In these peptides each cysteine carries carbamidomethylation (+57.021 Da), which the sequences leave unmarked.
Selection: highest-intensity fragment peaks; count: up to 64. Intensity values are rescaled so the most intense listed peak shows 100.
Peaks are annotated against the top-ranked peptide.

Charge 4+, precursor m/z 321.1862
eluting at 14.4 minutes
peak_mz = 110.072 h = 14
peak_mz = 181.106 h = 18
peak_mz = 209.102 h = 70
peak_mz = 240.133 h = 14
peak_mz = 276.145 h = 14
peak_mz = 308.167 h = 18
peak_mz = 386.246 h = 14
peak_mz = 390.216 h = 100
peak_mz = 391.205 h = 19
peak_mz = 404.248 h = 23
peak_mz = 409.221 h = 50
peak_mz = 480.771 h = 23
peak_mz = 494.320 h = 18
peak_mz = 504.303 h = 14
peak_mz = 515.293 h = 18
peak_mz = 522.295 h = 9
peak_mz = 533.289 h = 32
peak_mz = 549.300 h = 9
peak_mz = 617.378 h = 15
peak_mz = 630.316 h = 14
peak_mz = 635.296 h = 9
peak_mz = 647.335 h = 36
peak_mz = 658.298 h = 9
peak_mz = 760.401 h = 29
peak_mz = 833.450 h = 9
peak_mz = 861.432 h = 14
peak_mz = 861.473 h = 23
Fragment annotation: 390.216 -> y10^3+ | 209.102 -> int AH | 409.221 -> int AHVT | 647.335 -> y5 | 533.289 -> y4 | 404.248 -> y3 | 480.771 -> y8^2+ | 861.473 -> y7 | 617.378 -> b6-H2O | 110.072 -> Imm-H | 504.303 -> b5-H2O | 630.316 -> y5-NH3 | 861.432 -> b8-NH3 | 386.246 -> y3-H2O | 522.295 -> b5 | 549.300 -> y9^2+
Possible sequences:
1. IAHVTLNEEKK (confidence 99%)
Mods: none
Theoretical neutral mass: 1280.7089 Da
Precursor mass error: +5.3 ppm
Matched intensity: 72%
Backbone bonds with an ion: 8 of 10
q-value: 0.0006
Residues the ladder does not order: E9-K11

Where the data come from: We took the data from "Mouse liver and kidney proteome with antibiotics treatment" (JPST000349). The sample material stems from Mus musculus. Protein digestion was performed with trypsin. Measured on TripleTOF 5600.